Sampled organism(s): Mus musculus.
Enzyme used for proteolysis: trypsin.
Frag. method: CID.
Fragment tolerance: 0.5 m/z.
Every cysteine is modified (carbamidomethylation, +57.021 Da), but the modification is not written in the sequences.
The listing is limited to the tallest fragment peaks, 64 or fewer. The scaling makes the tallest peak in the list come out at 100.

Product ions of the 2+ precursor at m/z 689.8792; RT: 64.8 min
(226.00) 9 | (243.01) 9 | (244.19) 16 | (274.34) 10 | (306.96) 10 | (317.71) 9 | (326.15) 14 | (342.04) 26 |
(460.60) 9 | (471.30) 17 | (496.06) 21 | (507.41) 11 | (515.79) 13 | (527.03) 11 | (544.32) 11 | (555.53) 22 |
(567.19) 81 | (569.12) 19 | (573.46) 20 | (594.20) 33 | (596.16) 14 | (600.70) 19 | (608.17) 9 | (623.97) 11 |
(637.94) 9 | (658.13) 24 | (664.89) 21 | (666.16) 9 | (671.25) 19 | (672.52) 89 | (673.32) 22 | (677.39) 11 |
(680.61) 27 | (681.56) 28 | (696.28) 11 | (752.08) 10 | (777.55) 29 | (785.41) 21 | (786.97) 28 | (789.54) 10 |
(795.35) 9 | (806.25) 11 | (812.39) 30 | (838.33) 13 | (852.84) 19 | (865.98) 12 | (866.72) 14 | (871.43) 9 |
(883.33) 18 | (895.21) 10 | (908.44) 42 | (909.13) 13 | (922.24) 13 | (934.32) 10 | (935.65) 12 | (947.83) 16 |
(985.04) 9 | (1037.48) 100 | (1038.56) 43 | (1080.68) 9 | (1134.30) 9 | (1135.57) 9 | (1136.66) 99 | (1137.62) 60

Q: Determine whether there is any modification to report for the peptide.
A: Yes. Modification entry: a heavy SILAC label on K12.

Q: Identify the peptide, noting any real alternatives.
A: NQVEDLLATLEK[+6.0201]
Confidence: very high, 99%

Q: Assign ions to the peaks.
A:
1037.48,y9
1136.66,y10
567.19,y5
1137.62,y10 13C
1038.56,y9 13C
908.44,y8
812.39,b7
342.04,b3
496.06,y4
569.12,b5-NH3
883.33,b8
471.30,b4
795.35,b7-NH3
243.01,b2
226.00,b2-NH3

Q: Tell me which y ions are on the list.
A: y4, y5, y8, y9 and y10.

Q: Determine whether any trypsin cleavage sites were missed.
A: Zero.

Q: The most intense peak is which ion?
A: Peak m/z 1037.48 -> y9: the last 9 residues (EDLLATLEK), charge 1+.